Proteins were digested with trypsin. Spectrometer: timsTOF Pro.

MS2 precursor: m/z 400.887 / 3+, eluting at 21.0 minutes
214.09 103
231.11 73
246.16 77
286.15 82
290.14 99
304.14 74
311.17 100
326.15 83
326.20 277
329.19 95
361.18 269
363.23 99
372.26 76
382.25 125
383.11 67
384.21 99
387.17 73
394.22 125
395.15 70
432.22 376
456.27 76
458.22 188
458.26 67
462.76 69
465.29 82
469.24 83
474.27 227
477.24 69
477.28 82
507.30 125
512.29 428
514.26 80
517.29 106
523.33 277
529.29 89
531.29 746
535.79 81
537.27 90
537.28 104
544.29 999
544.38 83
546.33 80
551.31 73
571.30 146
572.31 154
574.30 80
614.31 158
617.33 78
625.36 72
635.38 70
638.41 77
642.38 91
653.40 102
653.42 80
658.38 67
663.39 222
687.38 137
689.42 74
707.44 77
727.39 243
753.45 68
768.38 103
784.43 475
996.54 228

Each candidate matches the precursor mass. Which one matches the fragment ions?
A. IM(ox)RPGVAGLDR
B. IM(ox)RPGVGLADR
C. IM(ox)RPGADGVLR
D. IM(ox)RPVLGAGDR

Answer: B, IM(ox)RPGVGLADR. Matched b and y ions: 7 for A, 10 for B, 4 for C and 5 for D.

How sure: very high
Fragment matches:
- 290.14: y2
- 311.17: internal PGVG
- 361.18: y3
- 384.21: y8-17^2
- 456.27: b9^2
- 458.22: internal M(ox)RPG
- 474.27: y4
- 507.30: b5-64
- 512.29: y10-64^2
- 514.26: y5-17
- 531.29: y5
- 544.29: y10^2
- 571.30: b5
- 663.39: b7-64
- 687.38: y7
- 727.39: b7
- 784.43: y8